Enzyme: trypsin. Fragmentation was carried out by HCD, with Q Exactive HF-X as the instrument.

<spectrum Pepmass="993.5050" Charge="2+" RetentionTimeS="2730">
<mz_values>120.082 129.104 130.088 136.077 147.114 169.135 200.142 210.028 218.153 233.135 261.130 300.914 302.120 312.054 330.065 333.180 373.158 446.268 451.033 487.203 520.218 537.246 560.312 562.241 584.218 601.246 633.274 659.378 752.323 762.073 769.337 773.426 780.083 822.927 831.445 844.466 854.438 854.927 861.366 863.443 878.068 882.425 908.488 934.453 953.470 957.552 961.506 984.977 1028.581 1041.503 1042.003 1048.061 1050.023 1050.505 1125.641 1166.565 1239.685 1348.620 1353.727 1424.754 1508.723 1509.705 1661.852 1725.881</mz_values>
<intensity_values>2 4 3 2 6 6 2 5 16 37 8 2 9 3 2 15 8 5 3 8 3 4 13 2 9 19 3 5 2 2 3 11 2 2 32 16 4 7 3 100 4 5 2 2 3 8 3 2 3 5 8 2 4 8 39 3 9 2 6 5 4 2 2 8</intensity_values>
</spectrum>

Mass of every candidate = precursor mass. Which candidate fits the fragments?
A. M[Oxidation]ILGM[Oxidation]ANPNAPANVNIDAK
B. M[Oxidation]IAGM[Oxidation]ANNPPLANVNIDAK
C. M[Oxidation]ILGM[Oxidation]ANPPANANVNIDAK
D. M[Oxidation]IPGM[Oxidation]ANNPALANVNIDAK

D, which is M[Oxidation]IPGM[Oxidation]ANNPALANVNIDAK.

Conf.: very strong, 99%
Matched peaks: y1-H2O 129.104 | y1-NH3 130.088 | y1 147.114 | y2-H2O 200.142 | y2 218.153 | a2 233.135 | b2 261.130 | internal PGM[Oxidation] 302.120 | y3 333.180 | internal PGM[Oxidation]A 373.158 | y4 446.268 | internal PGM[Oxidation]AN 487.203 | y5 560.312 | b5 562.241 | internal PGM[Oxidation]ANN 601.246 | b6 633.274 | y6 659.378 | y7 773.426 | y17-CH4SO++ 831.445 | y8 844.466 | y17-H2O++ 854.438 | y17-NH3++ 854.927 | b8 861.366 | y17++ 863.443 | y9 957.552 | precursor-CH4SO++ 961.506 | y10 1028.581 | y11 1125.641 | y12 1239.685 | y13 1353.727 | y14 1424.754 | y17 1725.881